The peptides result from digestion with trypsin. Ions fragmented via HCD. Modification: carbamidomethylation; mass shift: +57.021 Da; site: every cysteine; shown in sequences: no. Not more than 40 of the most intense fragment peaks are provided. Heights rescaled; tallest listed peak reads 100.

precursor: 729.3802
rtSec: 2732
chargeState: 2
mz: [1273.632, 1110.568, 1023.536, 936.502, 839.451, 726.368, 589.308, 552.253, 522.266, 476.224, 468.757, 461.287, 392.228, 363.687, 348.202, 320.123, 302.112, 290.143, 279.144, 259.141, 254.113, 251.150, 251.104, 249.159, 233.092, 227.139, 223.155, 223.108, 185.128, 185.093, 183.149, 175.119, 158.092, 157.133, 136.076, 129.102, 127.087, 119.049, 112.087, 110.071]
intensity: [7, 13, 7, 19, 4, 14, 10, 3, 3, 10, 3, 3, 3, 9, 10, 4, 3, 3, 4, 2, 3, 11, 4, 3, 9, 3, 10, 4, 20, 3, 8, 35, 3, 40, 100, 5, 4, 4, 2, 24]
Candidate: ALYSSPIHIWDR, secure, 99%
Formula: C68H100N18O18
Calculated mass: 1456.7463 Da
Mass error: -0.3 ppm
Explained intensity: 87%
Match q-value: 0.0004
Marked peaks: {"175.119": "y1", "290.143": "y2", "476.224": "y3", "589.308": "y4", "726.368": "y5", "839.451": "y6", "936.502": "y7", "468.757": "y7++", "1023.536": "y8", "1110.568": "y9", "1273.632": "y10", "185.128": "b2", "158.092": "y1-NH3", "157.133": "a2", "185.093": "internal SP", "223.108": "internal YS-CO", "223.155": "internal IH-CO", "233.092": "internal YS-H2O", "251.104": "internal YS", "251.150": "internal IH", "302.112": "internal WD", "348.202": "internal PIH", "461.287": "internal PIHI", "552.253": "internal HIWD", "110.071": "imm(H)", "112.087": "imm(R-NH3)", "136.076": "imm(Y)"}